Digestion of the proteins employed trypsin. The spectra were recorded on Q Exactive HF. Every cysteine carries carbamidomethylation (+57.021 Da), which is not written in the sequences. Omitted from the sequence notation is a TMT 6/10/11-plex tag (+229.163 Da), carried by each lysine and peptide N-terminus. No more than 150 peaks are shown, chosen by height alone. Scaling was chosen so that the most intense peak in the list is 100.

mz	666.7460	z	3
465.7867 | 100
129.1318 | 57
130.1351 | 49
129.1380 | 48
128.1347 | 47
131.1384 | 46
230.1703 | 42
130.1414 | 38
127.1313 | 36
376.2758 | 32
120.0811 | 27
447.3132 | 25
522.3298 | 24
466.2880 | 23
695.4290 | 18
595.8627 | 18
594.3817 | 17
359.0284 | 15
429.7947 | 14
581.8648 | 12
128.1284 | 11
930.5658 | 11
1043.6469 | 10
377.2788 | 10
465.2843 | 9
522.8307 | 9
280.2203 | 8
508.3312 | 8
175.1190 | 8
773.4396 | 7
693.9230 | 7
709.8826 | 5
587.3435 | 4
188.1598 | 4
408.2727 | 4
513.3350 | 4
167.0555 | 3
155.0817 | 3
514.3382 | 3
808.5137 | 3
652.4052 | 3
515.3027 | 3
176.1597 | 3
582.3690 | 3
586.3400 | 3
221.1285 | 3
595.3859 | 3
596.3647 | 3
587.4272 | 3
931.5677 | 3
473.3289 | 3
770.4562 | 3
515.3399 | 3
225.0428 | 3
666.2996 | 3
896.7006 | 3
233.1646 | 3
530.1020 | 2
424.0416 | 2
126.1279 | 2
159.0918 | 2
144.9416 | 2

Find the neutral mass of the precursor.
The calculation (m/z − 1.00728) × 3 returns 1997.216 Da.

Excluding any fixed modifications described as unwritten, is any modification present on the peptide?
No, there is none to report.

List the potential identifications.
KVEDLFLTFAK
Chance of being right: 99%
Also possible: n/a

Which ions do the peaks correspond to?
120.0811 immonium F; 126.1279 reporter; 127.1313 reporter; 128.1284 reporter; 128.1347 reporter; 129.1318 reporter; 129.1380 reporter; 130.1351 reporter; 130.1414 reporter; 131.1384 reporter; 230.1703 whole tag; 376.2758 y1; 377.2788 y1 iso1; 408.2727 b3^2+; 447.3132 y2; 465.7867 b4^2+; 466.2880 b4^2+ iso1; 522.3298 b5^2+; 522.8307 b5^2+ iso1; 587.3435 b6-NH3^2+; 587.4272 b1; 594.3817 y3; 595.3859 y3 iso1; 595.8627 b6^2+; 596.3647 b6^2+ iso1; 652.4052 b7^2+; 693.9230 b8-H2O^2+; 695.4290 y4; 808.5137 y5; 930.5658 b4; 931.5677 b4 iso1; 1043.6469 b5

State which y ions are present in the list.
y1, y2, y3, y4 and y5.

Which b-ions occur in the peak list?
b1, b3, b4, b5, b6 and b7.

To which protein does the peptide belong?
Spectrin alpha chain, non-erythrocytic 1 (Sptan1, P16546), residues 2088 to 2098.

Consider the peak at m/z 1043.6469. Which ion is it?
m/z 1043.6469 is labelled b5, which refers to the first 5 residues (KVEDL), charge 1+.